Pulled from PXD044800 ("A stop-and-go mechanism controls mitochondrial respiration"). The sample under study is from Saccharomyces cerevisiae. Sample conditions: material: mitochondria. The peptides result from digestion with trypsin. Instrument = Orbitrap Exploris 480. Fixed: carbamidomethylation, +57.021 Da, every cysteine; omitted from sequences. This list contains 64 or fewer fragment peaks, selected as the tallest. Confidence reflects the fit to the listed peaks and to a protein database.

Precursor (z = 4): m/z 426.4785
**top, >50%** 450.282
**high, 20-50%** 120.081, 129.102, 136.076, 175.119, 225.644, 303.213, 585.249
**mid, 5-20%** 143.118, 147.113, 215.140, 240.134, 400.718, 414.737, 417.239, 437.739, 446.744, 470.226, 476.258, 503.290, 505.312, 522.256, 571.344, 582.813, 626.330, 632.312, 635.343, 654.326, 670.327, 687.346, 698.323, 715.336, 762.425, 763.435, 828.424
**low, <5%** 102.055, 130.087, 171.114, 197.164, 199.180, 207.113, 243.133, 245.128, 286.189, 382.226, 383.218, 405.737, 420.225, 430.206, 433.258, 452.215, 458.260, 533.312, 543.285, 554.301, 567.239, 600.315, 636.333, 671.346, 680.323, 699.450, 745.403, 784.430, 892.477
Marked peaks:
102.055,Imm-E
129.102,y1-H2O+
130.087,y1-NH3+
147.113,y1+
382.226,y6++
437.739,y7-H2O++
446.744,y7++
452.215,b4-H2O+
458.260,y4-CH4SO+
470.226,b4+
503.290,y8++
522.256,y4+
567.239,b5-H2O+
571.344,y5-CH4SO+
582.813,b10-NH3++
585.249,b5+
635.343,y5+
680.323,b6-H2O+
698.323,b6+
763.435,y6+
892.477,y7+
Potential peptides:
* (-18.01)-ETKEDLIEKLEM(+15.99)VK - moderate, 70%
Neutral mass: 1701.885 Da